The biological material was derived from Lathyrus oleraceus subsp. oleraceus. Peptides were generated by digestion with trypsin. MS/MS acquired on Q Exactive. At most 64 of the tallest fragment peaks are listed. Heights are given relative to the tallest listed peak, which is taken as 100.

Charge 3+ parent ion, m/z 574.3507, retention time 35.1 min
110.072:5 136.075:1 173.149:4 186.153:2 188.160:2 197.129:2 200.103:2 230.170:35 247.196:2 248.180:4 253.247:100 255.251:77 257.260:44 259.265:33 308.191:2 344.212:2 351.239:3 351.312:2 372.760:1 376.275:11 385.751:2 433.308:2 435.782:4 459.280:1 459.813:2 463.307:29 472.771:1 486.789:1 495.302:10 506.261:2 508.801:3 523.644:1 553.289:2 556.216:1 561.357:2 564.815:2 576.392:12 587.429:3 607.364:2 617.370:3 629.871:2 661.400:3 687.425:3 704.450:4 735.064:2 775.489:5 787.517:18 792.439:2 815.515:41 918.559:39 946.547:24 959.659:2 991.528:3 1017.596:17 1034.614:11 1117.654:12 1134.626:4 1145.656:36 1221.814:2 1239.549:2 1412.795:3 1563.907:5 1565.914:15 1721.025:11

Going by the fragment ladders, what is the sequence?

The precursor ion at m/z 574.3507 carries charge 3+, so its neutral mass is 1720.030 Da.

y ions, from the C-terminus, starting at water plus a proton (19.018):
y1 376.275: +357.257 = K(+229.16)
y2 463.307: +87.032 = S
y3 576.392: +113.085 = L/I
y4 704.450: +128.058 = Q
y5 775.489: +71.039 = A
y(n) 1134.626: +359.137 = an unassigned stretch
From the last y ion to the intact peptide (MH+): 586.41 = K(+229.16) with the terminal +229.16

Stepping through the b ions from the N-terminus, beginning from a proton (1.007):
b1 587.429: +586.422 = K(+229.16) with the terminal +229.16
b(n) 815.515: +228.086 = a gap, perhaps M + P, or N + N
b(n) 946.547: +131.032 = M
b(n) 1017.596: +71.049 = A
b(n) 1145.656: +128.060 = Q
From the final b ion to the whole peptide (MH+ minus water): 557.37 = an unassigned stretch

These singly charged ions give only part of the sequence: [TMT6plex]-K[TMT6plex](228.086 Da)MAQLSK[TMT6plex]. L is written for L/I.

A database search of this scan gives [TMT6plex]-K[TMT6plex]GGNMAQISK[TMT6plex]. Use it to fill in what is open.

The gap of 228.086 is GGN, calculated 228.086.
Total: 1720.027 Da calculated, 1720.030 Da from the precursor.

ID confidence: 99%
Interpreted peaks: cleaved tag at 230.170; y4-NH3++ at 344.212; b3++ at 351.239; y1 at 376.275; y2 at 463.307; b7-NH3++ at 564.815; y3 at 576.392; b1 at 587.429; b8++ at 629.871; y4-NH3 at 687.425; y4 at 704.450; y5 at 775.489; a4 at 787.517; b4 at 815.515; a5 at 918.559; b5 at 946.547; b6 at 1017.596; a7 at 1117.654; y9 at 1134.626; b7 at 1145.656